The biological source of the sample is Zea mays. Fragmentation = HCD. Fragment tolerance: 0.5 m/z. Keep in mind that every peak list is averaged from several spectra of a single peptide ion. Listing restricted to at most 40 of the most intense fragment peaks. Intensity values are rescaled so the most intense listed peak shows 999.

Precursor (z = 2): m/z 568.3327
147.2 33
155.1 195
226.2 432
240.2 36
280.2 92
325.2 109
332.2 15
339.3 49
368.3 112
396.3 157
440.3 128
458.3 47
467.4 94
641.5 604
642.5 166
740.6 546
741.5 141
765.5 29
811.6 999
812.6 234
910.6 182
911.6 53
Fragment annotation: b2 = 155.1, b3 = 226.2, b4 = 325.2, a5 = 368.3, b5 = 396.3, y4-NH3 = 440.3, a6 = 467.4, y6 = 641.5, y6 isotope = 642.5, y7 = 740.6, y7 isotope = 741.5, y8 = 811.6, y8 isotope = 812.6, y9 = 910.6, y9 isotope = 911.6
Match: GPAVAVIAPGQR
Confidence: 90%
Modifications: none; Theoretical neutral mass: 1134.6509 Da; Intensity explained: 93%; Cleavages seen: 5 of 11